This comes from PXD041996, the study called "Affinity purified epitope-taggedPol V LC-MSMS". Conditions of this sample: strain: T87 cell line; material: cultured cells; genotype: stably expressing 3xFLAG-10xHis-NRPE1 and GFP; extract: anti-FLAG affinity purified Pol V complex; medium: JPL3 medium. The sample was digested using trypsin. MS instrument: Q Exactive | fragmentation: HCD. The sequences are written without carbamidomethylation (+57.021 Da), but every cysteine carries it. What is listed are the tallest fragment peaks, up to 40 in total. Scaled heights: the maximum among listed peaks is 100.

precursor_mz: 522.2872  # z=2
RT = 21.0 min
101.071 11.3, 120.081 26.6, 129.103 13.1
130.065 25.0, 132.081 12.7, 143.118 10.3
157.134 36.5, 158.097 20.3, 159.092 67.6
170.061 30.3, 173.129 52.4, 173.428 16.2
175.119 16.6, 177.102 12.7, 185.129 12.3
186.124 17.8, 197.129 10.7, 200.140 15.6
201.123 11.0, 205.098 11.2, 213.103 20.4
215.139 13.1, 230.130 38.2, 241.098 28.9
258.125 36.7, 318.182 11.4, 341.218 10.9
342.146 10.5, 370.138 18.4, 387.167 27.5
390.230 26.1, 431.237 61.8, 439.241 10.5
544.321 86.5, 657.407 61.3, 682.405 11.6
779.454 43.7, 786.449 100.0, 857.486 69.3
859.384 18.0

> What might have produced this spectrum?
WAEIIGQAR (confidence 0.99)

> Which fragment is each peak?
m/z 175.119: y1
m/z 431.237: y4
m/z 544.321: y5
m/z 657.407: y6
m/z 786.449: y7
m/z 857.486: y8
m/z 258.125: b2
m/z 387.167: b3
m/z 230.130: a2
m/z 101.071: imm. Q
m/z 159.092: imm. W

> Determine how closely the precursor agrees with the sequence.
The m/z should be 522.2853 in theory, so the error is +3.7 ppm.

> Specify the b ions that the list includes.
b2 and b3.

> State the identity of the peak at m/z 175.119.
The peak at m/z 175.119 comes from y1, that is, the last residue (R), charge 1+.

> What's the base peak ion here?
Assignment for m/z 786.449: y7, i.e. the last 7 residues (EIIGQAR), charge 1+.